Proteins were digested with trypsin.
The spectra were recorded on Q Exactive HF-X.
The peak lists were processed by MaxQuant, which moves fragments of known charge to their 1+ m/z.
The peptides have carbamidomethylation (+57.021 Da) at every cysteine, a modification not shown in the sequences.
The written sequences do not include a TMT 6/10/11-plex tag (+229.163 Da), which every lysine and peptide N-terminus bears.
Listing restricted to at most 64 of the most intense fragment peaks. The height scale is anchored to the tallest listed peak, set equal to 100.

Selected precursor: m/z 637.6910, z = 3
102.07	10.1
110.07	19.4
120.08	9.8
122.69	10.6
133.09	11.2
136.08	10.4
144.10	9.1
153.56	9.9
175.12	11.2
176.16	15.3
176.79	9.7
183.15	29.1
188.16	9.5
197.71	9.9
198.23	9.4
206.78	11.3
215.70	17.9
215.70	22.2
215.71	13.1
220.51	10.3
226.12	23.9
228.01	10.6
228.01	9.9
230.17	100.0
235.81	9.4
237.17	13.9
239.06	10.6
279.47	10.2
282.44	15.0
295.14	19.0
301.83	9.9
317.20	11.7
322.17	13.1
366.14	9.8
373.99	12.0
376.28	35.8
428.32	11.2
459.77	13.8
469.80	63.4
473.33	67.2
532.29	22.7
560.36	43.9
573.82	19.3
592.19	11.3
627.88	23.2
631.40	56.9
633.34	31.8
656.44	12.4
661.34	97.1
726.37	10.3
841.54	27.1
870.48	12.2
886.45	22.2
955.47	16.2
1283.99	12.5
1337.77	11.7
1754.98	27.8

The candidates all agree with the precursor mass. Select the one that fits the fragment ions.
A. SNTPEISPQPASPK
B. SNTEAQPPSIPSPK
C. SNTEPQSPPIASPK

It's C: SNTEPQSPPIASPK. b and y ion matches: 7 for A, 7 for B and 11 for C.

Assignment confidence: high, 99%
Ion assignments:
internal-PQ 226.12
whole tag 230.17
y2++ 237.17
b1 317.20
y1 376.28
y7++ 469.80
y2 473.33
b3 532.29
y3 560.36
y4 631.40
a4 633.34
b4 661.34
y6 841.54
b6 886.45
b7-H2O 955.47